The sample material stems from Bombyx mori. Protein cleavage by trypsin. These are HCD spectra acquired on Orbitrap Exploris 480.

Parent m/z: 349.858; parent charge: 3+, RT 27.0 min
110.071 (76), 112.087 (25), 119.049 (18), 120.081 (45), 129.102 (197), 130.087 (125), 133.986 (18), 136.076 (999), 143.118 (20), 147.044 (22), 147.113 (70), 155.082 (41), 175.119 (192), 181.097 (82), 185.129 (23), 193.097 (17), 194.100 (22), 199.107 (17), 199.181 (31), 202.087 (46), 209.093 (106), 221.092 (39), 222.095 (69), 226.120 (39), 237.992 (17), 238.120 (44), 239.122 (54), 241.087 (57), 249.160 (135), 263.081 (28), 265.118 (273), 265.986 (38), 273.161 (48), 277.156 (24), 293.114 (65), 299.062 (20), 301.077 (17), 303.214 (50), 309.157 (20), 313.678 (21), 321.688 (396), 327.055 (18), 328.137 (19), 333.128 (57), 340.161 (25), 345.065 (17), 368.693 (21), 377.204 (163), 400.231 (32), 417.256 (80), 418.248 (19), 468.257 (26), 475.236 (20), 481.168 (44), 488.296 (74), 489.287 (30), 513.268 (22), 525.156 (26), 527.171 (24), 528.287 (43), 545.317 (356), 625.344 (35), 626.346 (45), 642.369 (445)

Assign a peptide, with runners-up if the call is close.
LYEPGANKR - very high

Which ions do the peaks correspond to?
{"imm. R-NH3": 112.087, "imm. Y": 136.076, "internal PG": 155.082, "y_1": 175.119, "internal PGA": 226.120, "a_2": 249.160, "internal YE-CO": 265.118, "y_5^2": 273.161, "b_2": 277.156, "internal YE": 293.114, "y_2": 303.214, "y_6^2": 321.688, "internal PGAN": 340.161, "y_7-H2O^2": 377.204, "y_3-NH3": 400.231, "y_3": 417.256, "internal PGANK": 468.257, "y_4": 488.296, "y_5-NH3": 528.287, "y_5": 545.317, "y_6-NH3": 625.344, "y_6": 642.369}

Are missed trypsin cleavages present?
The number of missed sites is 1: after K8.

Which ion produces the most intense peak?
The signal at m/z 136.076 corresponds to imm. Y, namely the immonium ion of tyrosine.